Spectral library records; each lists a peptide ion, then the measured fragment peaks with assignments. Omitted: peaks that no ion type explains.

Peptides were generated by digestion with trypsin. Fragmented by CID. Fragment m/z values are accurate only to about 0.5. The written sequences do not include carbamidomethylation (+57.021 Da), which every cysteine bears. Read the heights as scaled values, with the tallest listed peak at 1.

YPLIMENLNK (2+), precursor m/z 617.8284
1071.53,0.09 [y9+ or b9-NH3+]
975.49,0.17 [y8+ iso1]
974.49,0.51 [y8+]
862.48,0.19 [y7+ iso1]
861.45,0.63 [y7+]
749.34,0.24 [y6+ iso1]
748.32,1.00 [y6+]
731.43,0.07 [y6-NH3+]
536.43,0.82 [y9++]
488.28,0.14 [y4+]
487.36,0.18 [b4+]
459.31,0.17 [a4+]
374.27,0.23 [y3+ or b3+]
261.16,0.14 [y2+ or b2+]
233.17,0.07 [a2+]
Estimated probability: 0.99

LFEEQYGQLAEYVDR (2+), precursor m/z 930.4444
1685.97,0.04 [b14+]
1599.81,0.07 [y13+]
1571.83,0.07 [b13+ iso1]
1570.72,0.08 [b13+]
1472.76,0.06 [b12+ iso1]
1471.83,0.13 [b12+]
1470.77,0.12 [y12+]
1342.68,0.12 [y11+ iso1]
1341.71,0.16 [y11+]
1309.64,0.14 [b11+ iso1]
1308.54,0.21 [b11+]
1214.64,0.22 [y10+ iso1]
1213.61,0.57 [y10+]
1180.57,0.09 [b10+ iso1]
1179.50,0.18 [b10+]
1161.66,0.06 [b10-H2O+]
1109.55,0.11 [b9+ iso1]
1108.59,0.26 [b9+]
1091.63,0.07 [b9-NH3+]
1051.56,0.37 [y9+ iso1]
1050.54,1.00 [y9+]
1034.63,0.07 [y9-NH3+ iso1]
1033.55,0.12 [y9-NH3+]
996.54,0.05 [b8+ iso1]
995.45,0.14 [b8+]
994.51,0.05 [y8+ iso1]
993.54,0.17 [y8+]
978.49,0.06 [b8-NH3+]
849.52,0.06 [b7-H2O+]
847.49,0.08 [y7-H2O+]
800.47,0.06 [y13++]
792.49,0.09 [b6-H2O+]
753.45,0.15 [y6+ iso1]
752.42,0.64 [y6+]
682.37,0.10 [y5+ iso1]
681.38,0.37 [y5+]
647.38,0.07 [b5+]
553.33,0.10 [y4+ iso1]
552.29,0.42 [y4+]
519.20,0.06 [b4+]
389.30,0.07 [y3+]
Estimated probability: 0.99